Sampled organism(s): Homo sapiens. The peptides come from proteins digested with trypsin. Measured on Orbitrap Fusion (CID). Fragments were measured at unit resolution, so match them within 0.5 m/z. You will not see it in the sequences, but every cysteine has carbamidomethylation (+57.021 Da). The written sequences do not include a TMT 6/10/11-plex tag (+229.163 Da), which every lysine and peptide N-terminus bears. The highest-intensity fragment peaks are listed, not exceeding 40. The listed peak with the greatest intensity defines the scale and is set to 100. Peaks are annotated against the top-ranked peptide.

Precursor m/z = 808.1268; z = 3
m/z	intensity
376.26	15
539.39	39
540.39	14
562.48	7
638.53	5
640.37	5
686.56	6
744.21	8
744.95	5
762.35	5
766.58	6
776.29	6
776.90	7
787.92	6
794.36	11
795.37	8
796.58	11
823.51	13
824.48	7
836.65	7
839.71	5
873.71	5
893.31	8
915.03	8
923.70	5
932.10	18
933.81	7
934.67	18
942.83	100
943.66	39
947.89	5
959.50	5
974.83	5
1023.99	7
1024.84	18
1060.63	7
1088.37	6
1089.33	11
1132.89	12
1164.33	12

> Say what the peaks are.
y1+	376.26
y2+	539.39
y2+ iso1	540.39
y3+	638.53
y9++	640.37
b10++	686.56
b11++	744.21
y11++	744.95
y4+	766.58
y5+	823.51
y5+ iso1	824.48
b6+	934.67
b15++	942.83
b16++	1023.99

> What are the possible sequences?
LEFDLSPLNLDIGQVYK
Confidence in the match: confident

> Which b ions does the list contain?
b6, b10, b11, b15 and b16.

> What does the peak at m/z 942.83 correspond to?
The peak at m/z 942.83 is assigned to b15++, which represents the first 15 residues (LEFDLSPLNLDIGQV), charge 2+.

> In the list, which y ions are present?
y1, y2, y3, y4, y5, y9 and y11.

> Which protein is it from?
L-aminoadipate-semialdehyde dehydrogenase-phosphopantetheinyl transferase (AASDHPPT, Q9NRN7), residues 198 to 214.